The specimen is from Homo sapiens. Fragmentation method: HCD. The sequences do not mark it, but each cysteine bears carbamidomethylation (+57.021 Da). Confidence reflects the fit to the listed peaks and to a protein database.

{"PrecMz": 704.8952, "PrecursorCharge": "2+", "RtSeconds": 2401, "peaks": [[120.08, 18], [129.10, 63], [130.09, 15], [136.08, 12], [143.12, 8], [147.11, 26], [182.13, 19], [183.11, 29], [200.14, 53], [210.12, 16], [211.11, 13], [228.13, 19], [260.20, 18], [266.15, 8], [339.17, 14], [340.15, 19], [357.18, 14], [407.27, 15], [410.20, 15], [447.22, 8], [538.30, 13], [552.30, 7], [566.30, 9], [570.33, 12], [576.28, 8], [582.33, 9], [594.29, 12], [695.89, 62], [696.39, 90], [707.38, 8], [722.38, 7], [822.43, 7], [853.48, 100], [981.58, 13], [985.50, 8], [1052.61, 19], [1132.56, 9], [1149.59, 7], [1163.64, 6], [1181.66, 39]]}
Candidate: QVEAKPSVYFIK
P(correct): 0.99
PTMs: none | Calculated mass: 1407.7762 Da | Precursor error: -0.3 ppm | Order not shown by the fragments: Q1-V2, P6-V8
Peaks accounted for: y7 = 853.48; prec-NH3^2 = 696.39; y1-H2O = 129.10; prec-H2O^2 = 695.89; a2 = 200.14; y10 = 1181.66; y1 = 147.11; y9 = 1052.61; b3-NH3 = 340.15; b2 = 228.13; imm F = 120.08; y2 = 260.20; b2-H2O = 210.12; y3 = 407.27; b4-H2O = 410.20; y1-NH3 = 130.09; b3 = 357.18; b3-H2O = 339.17; b2-NH3 = 211.11; y8 = 981.58; b5-H2O = 538.30; internal PSVYF = 594.29; y4 = 570.33; imm Y = 136.08; b10-H2O^2 = 566.30; y10-H2O^2 = 582.33; b10-NH3 = 1132.56; b9-NH3 = 985.50; internal PSVYFI = 707.38; internal PSVY = 447.22; b10 = 1149.59; b7-H2O = 722.38; b8-NH3 = 822.43; y10-H2O = 1163.64